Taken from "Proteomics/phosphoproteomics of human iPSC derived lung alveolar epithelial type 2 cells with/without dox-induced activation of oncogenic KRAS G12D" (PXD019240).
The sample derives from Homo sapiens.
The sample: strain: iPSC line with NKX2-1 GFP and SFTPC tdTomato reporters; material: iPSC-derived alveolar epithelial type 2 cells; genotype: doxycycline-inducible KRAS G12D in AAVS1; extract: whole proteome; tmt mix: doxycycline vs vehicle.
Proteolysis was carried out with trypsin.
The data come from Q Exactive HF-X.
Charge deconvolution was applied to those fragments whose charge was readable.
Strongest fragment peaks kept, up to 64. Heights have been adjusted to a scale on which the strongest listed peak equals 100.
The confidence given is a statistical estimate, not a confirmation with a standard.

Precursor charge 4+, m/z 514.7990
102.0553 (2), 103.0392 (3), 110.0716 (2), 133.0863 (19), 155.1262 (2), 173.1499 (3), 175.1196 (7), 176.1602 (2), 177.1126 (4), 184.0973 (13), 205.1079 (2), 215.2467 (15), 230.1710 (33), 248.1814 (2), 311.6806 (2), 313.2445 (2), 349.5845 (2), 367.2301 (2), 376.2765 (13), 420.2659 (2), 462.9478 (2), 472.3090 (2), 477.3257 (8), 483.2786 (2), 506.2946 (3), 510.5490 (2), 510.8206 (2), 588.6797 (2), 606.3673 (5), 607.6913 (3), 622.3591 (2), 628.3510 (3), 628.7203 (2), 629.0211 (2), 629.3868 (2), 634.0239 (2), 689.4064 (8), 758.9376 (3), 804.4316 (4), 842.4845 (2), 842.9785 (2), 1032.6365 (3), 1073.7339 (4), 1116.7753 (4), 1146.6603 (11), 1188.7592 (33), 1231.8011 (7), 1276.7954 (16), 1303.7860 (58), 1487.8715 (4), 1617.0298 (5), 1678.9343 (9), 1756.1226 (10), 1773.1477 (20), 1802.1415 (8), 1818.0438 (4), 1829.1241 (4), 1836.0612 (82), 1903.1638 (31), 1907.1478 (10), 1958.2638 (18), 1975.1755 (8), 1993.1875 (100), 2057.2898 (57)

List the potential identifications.
  [+229.1629]-K[+229.1629]K[+229.1629]EDDM[+15.9949]ETK[+229.1629] (confidence 99%)

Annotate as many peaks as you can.
102.0553  immonium E
230.1710  whole tag
376.2765  y1
477.3257  y2
510.5490  precursor-NH3^4
606.3673  y3
689.4064  y4-CH4SO
804.4316  y5-CH4SO
1073.7339  b3
1188.7592  b4
1303.7860  b5

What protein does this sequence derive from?
Protein phosphatase methylesterase 1 (PPME1, Q9Y570), residues 272 to 280.

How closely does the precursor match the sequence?
m/z calculated: 514.7996. Resulting error: -1.2 ppm.